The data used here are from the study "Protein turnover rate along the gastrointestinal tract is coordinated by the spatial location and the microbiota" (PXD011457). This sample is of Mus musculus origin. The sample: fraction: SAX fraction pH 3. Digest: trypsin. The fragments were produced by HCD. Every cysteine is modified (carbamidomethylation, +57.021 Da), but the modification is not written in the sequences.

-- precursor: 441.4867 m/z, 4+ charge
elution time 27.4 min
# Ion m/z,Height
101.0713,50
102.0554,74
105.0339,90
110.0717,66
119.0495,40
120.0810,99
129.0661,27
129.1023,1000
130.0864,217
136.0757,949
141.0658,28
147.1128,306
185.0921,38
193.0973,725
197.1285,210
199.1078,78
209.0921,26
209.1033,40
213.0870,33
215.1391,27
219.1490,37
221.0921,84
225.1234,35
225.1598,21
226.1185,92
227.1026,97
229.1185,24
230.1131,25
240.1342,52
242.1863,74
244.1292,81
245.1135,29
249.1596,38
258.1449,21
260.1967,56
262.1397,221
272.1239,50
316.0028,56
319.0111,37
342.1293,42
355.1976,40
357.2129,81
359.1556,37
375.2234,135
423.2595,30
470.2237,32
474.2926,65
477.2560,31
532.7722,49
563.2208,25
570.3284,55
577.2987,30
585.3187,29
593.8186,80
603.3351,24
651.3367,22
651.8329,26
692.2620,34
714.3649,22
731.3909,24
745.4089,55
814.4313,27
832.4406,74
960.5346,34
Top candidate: GYLKDPEKTQEVLDK, 99%
PTMs: none
Chemical formula: C78H127N19O27
Calculated monoisotopic mass: 1761.9149 Da
Error: +1.6 ppm
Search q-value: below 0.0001
Protein match: Long-chain-fatty-acid--CoA ligase 5 (Acsl5, Q8JZR0)
Location: 503-517
Order not shown by the fragments: G1-Y2, P6-E7
Fragment ions:
101.0713: imm(Q)
102.0554: imm(E)
129.1023: y1-18
130.0864: y1-17
136.0757: imm(Y)
147.1128: y1
185.0921: int DP-28
193.0973: a2
199.1078: int PE-28
209.0921: int PE-18
213.0870: int DP
221.0921: b2
227.1026: int PE
229.1185: int EV
230.1131: int TQ
240.1342: int EK-18
242.1863: int LK
244.1292: y2-18
245.1135: y2-17
258.1449: int EK
262.1397: y2
342.1293: int DPE
355.1976: int PEK
357.2129: y3-18
359.1556: int TQE
375.2234: y3
470.2237: int KDPE
474.2926: y4
477.2560: y12^3
577.2987: b5
585.3187: y5-18
593.8186: y10^2
603.3351: y5
651.3367: y11^2
651.8329: y11^2 iso1
714.3649: y6-17
731.3909: y6
814.4313: y7-18
832.4406: y7
960.5346: y8